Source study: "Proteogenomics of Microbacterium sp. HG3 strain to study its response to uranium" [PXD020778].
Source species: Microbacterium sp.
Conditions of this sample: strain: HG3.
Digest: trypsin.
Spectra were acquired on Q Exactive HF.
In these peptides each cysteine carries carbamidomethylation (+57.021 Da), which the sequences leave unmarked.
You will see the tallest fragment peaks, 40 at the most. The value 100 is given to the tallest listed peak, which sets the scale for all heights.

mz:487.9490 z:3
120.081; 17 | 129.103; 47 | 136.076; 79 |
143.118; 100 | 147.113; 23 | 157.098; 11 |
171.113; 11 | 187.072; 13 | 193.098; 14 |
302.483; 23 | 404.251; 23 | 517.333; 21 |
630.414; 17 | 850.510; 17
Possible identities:
1. GLGVGEVGYLITGVK, 90%
Modifications: none; Calculated mass: 1460.8239 Da; Precursor error: +0.9 ppm; Intensity explained: 87%; Cleavages seen: 6 of 14; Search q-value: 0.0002; Measured neutral mass: 1460.825 Da; Order not fixed by the main ion series: G1-L2, G3-V7, G8-Y9, T12-V14
Fragment annotation:
y1: 147.113
y4: 404.251
y5: 517.333
y6: 630.414
y8: 850.510
b2: 171.113
y1-H2O: 129.103
a2: 143.118
int. GV: 157.098
int. GE: 187.072
Imm-Y: 136.076